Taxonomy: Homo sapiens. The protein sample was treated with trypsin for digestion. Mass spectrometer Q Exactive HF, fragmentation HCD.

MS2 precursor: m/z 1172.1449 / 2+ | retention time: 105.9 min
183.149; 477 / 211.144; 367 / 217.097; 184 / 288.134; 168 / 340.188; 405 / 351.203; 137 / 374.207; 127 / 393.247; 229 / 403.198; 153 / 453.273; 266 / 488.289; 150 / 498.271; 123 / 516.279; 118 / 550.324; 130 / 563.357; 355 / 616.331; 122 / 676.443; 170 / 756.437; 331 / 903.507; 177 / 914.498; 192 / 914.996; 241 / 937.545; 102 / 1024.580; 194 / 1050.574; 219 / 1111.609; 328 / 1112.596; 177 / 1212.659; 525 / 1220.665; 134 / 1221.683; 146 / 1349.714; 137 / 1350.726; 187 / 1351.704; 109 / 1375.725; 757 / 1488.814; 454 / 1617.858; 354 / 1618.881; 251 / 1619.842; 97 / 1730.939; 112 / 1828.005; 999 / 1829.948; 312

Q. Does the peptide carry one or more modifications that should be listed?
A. No, there is none to report.

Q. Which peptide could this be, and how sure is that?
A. FSAPLPLELYTSSNFIGLFVK
ID confidence: 0.99

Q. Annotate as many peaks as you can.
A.
183.149  int(PL-CO)
211.144  int(PL)
217.097  b2-H2O
288.134  b3-H2O
340.188  int(PLE)
393.247  y3
403.198  b4
453.273  int(LPLE)
488.289  a5
498.271  b5-H2O
516.279  b5
550.324  int(PLPLE)
563.357  y5
616.331  int(PLELY)
676.443  y6
914.498  y16 2+
914.996  y16 2+ M+1
937.545  y8
1024.580  y9
1111.609  y10
1212.659  y11
1375.725  y12
1488.814  y13
1617.858  y14
1730.939  y15
1828.005  y16